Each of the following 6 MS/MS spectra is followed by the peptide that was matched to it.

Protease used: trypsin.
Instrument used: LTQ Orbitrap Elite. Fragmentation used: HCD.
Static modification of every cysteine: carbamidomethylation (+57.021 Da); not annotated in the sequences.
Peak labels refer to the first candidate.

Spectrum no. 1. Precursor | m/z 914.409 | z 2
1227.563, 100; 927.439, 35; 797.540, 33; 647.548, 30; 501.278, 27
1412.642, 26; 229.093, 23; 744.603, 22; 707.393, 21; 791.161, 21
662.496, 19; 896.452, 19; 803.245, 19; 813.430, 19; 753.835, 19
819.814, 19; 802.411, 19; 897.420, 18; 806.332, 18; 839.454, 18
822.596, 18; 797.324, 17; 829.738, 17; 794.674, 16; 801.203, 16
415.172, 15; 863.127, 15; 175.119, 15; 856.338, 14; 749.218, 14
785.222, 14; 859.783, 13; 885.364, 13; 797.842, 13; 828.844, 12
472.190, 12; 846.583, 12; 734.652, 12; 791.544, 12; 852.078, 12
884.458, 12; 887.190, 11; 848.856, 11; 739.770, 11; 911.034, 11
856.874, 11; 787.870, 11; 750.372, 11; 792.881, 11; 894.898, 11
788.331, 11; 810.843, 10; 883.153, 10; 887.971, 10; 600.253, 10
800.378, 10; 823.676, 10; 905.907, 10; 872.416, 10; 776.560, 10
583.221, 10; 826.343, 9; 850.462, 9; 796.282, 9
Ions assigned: 175.119 y1 +R; 501.278 y5; 872.416 y8 +NQE; 1227.563 y11 +PEE; 1412.642 y13 +GQ; 856.874 y15++ +NW; 229.093 b2 +NN; 415.172 b3 +W; 472.190 b4 +G; 600.253 b5 +Q; 826.343 b7 +PE; 583.221 b5-NH3
Best hit: NNWGQPEENQEPSAAR selected as M+1
Confidence: 0.99

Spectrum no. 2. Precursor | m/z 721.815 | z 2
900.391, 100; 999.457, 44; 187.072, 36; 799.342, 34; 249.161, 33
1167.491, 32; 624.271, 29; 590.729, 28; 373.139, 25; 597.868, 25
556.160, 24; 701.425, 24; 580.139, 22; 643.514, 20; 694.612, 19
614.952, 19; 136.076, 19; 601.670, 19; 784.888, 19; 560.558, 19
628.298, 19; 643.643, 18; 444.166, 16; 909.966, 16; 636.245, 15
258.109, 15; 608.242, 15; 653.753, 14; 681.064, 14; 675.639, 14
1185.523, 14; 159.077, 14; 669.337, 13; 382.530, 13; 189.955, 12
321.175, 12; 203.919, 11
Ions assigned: 799.342 y7; 900.391 y8 +T; 999.457 y9 +V; 1185.523 y11 +DA; 187.072 b2 +GE; 258.109 b3 +A; 373.139 b4 +D; 159.077 a2; 136.076 immonium Y
Best hit: GEADAVTGNTCGYK
Confidence: 0.90

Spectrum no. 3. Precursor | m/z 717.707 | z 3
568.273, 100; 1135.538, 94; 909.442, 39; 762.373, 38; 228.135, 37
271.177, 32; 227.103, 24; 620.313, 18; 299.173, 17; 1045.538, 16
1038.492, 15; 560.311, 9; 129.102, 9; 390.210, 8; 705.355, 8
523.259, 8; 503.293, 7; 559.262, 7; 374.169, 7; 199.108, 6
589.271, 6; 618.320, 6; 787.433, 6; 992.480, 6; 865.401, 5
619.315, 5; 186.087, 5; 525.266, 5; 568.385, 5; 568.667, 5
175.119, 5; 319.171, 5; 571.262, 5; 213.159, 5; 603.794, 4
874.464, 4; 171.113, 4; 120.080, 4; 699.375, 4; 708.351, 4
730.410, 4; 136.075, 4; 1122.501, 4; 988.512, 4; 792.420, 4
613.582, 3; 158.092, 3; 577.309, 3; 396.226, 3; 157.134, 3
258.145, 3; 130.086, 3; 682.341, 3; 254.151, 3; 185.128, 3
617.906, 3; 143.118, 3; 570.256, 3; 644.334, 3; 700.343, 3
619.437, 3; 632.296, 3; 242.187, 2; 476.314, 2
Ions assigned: 175.119 y1 +R; 560.311 y5; 730.410 y7 +GI; 787.433 y8 +G; 874.464 y9 +S; 988.512 y11 +GG; 1045.538 y12 +G; 992.480 b8; 682.341 b13++; 158.092 y1-NH3; 136.075 immonium Y
Best hit: TKHYDYLAIGGGSGGIASINR selected as M+1
Confidence: 0.90

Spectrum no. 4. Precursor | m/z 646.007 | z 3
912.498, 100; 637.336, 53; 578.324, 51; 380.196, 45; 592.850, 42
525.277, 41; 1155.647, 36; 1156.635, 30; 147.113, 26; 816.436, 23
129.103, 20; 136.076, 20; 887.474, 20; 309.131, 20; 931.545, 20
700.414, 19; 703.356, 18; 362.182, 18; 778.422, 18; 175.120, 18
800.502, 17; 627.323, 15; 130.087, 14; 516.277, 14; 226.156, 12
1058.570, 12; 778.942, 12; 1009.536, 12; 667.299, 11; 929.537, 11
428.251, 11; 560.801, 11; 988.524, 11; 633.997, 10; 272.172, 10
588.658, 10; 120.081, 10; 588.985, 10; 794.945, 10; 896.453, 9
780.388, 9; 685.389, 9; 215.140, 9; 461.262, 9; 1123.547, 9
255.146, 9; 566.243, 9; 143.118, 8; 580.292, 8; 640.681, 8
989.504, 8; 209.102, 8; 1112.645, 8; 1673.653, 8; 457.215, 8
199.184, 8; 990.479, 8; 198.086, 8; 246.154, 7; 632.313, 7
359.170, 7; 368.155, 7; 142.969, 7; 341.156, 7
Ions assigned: 147.113 y1 +K; 800.502 y7; 929.537 y8 +E; 1058.570 y9 +E; 1155.647 y10 +P; 578.324 y10++; 685.389 y12++ +TL; 778.422 y13++ +W; 588.658 y15+++ +HA; 309.131 b3 +GNH; 566.243 b5 +AW; 667.299 b6 +T; 780.388 b7 +L; 129.103 y1-H2O; 130.087 y1-NH3; 912.498 y8-NH3; 359.170 internal-AWT
Best hit: GNHAWTLPEESSRPLLK selected as M+1
Confidence: 0.99

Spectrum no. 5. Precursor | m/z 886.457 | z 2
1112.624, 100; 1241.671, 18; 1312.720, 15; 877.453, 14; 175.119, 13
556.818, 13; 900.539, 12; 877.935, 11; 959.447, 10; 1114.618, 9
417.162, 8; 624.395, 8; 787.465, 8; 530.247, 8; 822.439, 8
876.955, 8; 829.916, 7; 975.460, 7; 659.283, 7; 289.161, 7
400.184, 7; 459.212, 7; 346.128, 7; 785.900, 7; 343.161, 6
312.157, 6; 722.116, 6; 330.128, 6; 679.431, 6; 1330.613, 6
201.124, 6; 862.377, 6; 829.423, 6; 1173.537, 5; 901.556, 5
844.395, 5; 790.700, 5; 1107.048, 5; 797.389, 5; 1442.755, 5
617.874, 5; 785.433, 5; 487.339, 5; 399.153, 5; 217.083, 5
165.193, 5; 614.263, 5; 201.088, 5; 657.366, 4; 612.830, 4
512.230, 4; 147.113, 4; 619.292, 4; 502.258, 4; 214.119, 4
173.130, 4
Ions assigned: 175.119 y1 +R; 487.339 y4 +AIK; 624.395 y5 +H; 787.465 y6 +Y; 900.539 y7 +I; 1112.624 y9 +PD; 556.818 y9++; 1241.671 y10 +E; 1312.720 y11 +A; 785.900 y13++ +EE; 829.423 y14++ +S; 201.124 b2 +LS; 459.212 b4 +EE; 530.247 b5 +A; 659.283 b6 +E; 612.830 y10-NH3++; 312.157 b3-H2O; 512.230 b5-H2O; 173.130 a2; 876.955 prec-H2O++; 877.453 prec-NH3++; 201.088 internal-EA; 217.083 internal-SE; 330.128 internal-EEA; 346.128 internal-SEE; 417.162 internal-SEEA
Best hit: LSEEAEPDIYHAIKR selected as M+1
Confidence: 0.99

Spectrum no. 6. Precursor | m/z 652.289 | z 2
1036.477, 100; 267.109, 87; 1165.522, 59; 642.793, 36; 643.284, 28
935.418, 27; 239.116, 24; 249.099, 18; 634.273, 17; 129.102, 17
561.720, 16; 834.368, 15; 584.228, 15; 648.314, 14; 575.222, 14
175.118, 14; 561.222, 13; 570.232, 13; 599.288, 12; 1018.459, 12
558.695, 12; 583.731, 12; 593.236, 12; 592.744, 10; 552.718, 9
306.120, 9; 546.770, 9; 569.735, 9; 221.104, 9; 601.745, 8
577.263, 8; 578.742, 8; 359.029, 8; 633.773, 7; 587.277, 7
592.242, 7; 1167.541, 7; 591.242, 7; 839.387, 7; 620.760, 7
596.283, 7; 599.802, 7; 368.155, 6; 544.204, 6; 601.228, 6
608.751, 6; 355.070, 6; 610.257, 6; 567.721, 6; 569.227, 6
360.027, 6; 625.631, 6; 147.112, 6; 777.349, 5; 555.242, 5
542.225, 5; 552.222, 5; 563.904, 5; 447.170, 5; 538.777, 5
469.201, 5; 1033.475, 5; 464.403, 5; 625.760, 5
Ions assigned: 175.118 y1 +R; 648.314 y5; 777.349 y6 +E; 834.368 y7 +G; 935.418 y8 +T; 1036.477 y9 +T; 1165.522 y10 +E; 267.109 b2 +HE; 368.155 b3 +T; 469.201 b4 +T; 839.387 b8; 447.170 y3-NH3; 1018.459 y9-H2O; 249.099 b2-H2O; 239.116 a2; 642.793 prec-H2O++; 643.284 prec-NH3++
Best hit: HETTGEALCER selected as M+1
Confidence: 0.99